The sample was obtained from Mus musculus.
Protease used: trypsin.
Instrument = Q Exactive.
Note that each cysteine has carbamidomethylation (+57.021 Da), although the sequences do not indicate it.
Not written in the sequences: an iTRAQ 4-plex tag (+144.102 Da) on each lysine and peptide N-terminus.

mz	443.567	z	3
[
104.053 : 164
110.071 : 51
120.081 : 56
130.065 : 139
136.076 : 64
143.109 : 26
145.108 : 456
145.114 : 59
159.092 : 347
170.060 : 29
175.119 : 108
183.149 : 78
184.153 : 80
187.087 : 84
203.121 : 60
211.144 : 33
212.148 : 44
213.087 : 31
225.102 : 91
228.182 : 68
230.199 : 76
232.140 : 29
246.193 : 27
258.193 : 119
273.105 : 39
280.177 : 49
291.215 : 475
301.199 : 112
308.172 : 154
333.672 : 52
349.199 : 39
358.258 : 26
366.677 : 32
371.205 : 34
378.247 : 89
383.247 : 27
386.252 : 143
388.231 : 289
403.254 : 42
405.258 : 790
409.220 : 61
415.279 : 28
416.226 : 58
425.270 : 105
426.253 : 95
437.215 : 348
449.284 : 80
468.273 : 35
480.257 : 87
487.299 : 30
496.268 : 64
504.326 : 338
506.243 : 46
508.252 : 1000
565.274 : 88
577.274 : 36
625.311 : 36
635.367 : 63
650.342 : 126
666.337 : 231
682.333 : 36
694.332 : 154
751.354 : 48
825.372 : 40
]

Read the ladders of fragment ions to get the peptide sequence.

The 3+ precursor ion, m/z 443.567, has neutral mass 1327.679 Da.

The y-ion series, read from the C-terminus, with a start of 19.018 (water plus a proton):
y1 291.215: +272.197 = K(+144.10)
y2 405.258: +114.043 = N
y3 504.326: +99.068 = V
y4 635.367: +131.041 = M
MH+ minus the last y ion: 693.32 = an unresolved gap

In the b series, reading runs from the N-terminus and begins at a proton (1.007):
b1 308.172: +307.165 = Y with the terminal +144.10
b2 437.215: +129.043 = E
b3 508.252: +71.037 = A
b4 694.332: +186.080 = W
b5 825.372: +131.040 = M
Whole peptide (MH+, less water) minus the last b ion: 485.30 = an unresolved gap

The assignment is YEAWMVNK, and calculation gives its mass as 1327.684 Da.

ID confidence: 0.99
Identified fragments: 291.215 = y1, 405.258 = y2, 504.326 = y3, 635.367 = y4, 308.172 = b1, 437.215 = b2, 508.252 = b3, 694.332 = b4, 825.372 = b5, 388.231 = y2-NH3, 487.299 = y3-NH3, 280.177 = a1, 409.220 = a2, 480.257 = a3, 666.337 = a4, 104.053 = Imm-M, 136.076 = Imm-Y, 159.092 = Imm-W, 145.108 = whole tag